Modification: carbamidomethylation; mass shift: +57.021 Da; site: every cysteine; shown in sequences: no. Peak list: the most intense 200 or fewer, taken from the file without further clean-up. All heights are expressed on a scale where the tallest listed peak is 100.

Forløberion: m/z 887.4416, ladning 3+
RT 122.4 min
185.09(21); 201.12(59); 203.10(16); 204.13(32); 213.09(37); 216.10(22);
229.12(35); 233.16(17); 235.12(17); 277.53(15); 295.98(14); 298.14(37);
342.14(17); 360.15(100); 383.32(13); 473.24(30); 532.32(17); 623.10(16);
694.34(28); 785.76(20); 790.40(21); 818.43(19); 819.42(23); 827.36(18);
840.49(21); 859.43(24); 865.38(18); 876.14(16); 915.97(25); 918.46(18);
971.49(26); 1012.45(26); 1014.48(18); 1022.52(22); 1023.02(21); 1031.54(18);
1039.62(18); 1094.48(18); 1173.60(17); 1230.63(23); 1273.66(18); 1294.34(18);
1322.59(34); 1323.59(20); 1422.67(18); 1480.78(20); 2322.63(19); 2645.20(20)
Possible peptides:
  DLSATESQLQDAQELLQEETRQK [fairly high, 90%]
Modifications: none
Monoisotopic mass: 2659.2937 Da
Mass error: +3.5 ppm
Share of listed intensity explained: 23%
Residues whose order the peaks leave open: D1-L2, S3-E6, S7-Q13, E14-L15, T20-K23
Fragment annotation:
- a2, 201.12
- b2, 229.12
- b3-H2O, 298.14
- y4, 532.32
- y6, 790.40
- y7, 918.46
- y17^2+, 1022.52
- y17^2+ 13C, 1023.02
- y8, 1031.54
- y10, 1273.66

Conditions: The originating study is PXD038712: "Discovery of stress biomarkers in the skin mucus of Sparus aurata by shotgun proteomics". The sample under study is from Sparus aurata. The sample: material: skin mucus; treatment: hypoxia. The protease used was trypsin. The data come from Q Exactive.